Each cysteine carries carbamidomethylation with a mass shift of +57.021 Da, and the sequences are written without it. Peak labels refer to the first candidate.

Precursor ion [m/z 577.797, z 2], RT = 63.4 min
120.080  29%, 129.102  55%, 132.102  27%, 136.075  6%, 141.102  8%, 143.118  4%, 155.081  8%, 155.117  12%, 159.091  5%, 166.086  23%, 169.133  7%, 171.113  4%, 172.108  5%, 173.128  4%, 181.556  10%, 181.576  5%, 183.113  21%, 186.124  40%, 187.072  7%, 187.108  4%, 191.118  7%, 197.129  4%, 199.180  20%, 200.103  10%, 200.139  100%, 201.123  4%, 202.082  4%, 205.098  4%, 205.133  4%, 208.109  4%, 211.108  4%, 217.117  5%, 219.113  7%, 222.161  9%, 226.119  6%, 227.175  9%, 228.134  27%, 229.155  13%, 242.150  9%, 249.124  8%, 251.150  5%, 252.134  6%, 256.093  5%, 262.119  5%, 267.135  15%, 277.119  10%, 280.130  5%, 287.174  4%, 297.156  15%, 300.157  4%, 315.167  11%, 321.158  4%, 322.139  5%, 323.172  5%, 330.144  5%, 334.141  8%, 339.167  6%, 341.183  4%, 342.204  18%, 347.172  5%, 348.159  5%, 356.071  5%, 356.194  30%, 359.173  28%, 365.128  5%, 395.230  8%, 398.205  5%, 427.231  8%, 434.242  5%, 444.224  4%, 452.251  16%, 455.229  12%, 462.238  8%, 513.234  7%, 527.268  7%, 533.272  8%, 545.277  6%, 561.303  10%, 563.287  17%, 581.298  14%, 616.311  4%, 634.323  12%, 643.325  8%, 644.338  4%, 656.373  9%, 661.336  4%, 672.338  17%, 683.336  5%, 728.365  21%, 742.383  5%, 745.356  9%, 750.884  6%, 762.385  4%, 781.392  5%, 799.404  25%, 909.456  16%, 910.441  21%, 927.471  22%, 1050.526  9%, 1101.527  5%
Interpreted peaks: Imm-F at 120.080; y1 at 166.086; a2 at 200.139; b2-NH3 at 211.108; b2 at 228.134; y2-H2O at 249.124; y2 at 267.135; int. GKT at 287.174; int. EGK-H2O at 297.156; int. EGK at 315.167; int. AFE-H2O at 330.144; int. FEG at 334.141; b3-NH3 at 339.167; int. QAF at 347.172; int. AFE at 348.159; b3 at 356.194; y3 at 395.230; b4 at 427.231; y4-H2O at 434.242; y4 at 452.251; y8-H2O++ at 455.229; int. FEGK at 462.238; y5-H2O at 563.287; y5 at 581.298; y6 at 728.365; y7-H2O at 781.392; y7 at 799.404; y8-H2O at 909.456; y8-NH3 at 910.441; y8 at 927.471
Rank 1: NLQAFEGKTF
Confidence in the match: very strong
Alternative assignments: none
Chemical formula: C53H79N13O16
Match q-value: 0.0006
Source protein: 2-oxoglutarate dehydrogenase-like, mitochondrial (OGDHL, Q9ULD0)
Location: 1001-1010

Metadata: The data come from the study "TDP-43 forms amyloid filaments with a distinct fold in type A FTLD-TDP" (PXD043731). Source species: Homo sapiens. Peptides were produced with chymotrypsin as the protease. Instrument used: Orbitrap Eclipse. Fragmentation used: HCD.